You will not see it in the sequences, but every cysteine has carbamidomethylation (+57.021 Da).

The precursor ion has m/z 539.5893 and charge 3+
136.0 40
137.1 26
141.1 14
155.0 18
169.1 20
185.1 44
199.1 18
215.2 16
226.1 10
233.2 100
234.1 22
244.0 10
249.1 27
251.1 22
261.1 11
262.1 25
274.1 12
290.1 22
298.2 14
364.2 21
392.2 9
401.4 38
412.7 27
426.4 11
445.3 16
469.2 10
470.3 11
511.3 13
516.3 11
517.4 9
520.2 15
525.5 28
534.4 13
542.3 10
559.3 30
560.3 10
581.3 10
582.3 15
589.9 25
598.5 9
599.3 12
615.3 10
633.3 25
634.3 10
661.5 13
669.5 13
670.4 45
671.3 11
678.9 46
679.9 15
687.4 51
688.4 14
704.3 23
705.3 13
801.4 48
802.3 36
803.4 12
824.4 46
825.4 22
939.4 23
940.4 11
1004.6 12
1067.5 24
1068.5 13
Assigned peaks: 185.1 = y1 +R(+10), 298.2 = y2 +L, 445.3 = y3 +F, 559.3 = y4 +N, 687.4 = y5 +Q, 824.4 = y6 +H, 412.7 = y6 2+, 939.4 = y7 +D, 470.3 = y7 2+, 1067.5 = y8 +Q, 534.4 = y8 2+, 678.9 = y10 2+ +CE, 261.1 = b2 +FI, 542.3 = y4-NH3, 233.2 = a2, 560.3 = y4 iso1, 688.4 = y5 iso1, 825.4 = y6 iso1, 940.4 = y7 iso1, 1068.5 = y8 iso1
First choice: FICEQDHQNFLR(+10), probability 99%
Modified residues: a heavy SILAC label on R12 | Chemical formula: C64[13C]6H103N17[15N]4O21S | Calculated monoisotopic mass: 1615.7441 Da | Explained intensity: 39% | Bond coverage: 9 of 11 | Organism: Homo sapiens | Order taken from the database: F1-I2, C3-E4

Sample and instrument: Species: Homo sapiens. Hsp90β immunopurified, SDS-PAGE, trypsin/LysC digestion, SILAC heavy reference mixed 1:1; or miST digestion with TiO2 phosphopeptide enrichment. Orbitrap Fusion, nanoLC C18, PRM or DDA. The experiment used Orbitrap Fusion as its mass spectrometer. Fragment tolerance: 0.5 m/z.